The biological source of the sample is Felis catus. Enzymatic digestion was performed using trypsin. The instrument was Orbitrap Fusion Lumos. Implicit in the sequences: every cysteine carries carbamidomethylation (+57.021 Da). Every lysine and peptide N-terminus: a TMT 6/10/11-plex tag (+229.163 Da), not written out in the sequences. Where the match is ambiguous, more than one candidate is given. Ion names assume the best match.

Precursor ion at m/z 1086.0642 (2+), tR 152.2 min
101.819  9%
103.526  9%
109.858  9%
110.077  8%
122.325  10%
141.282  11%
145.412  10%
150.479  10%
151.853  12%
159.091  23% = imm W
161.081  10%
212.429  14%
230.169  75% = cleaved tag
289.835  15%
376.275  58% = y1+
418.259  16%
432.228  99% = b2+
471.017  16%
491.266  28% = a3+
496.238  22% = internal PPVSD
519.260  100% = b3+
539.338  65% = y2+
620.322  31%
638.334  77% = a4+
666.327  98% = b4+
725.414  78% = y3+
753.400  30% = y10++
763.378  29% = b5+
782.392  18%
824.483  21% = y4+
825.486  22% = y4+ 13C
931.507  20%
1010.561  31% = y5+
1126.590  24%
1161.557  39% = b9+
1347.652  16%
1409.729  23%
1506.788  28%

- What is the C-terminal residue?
  Residue: lysine (K).

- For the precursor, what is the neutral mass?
  2170.114 Da, from (m/z − 1.00728) × 2.

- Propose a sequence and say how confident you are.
  SDSFPPVSDWVWYK
Certainty: 0.99

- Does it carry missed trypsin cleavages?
  None present.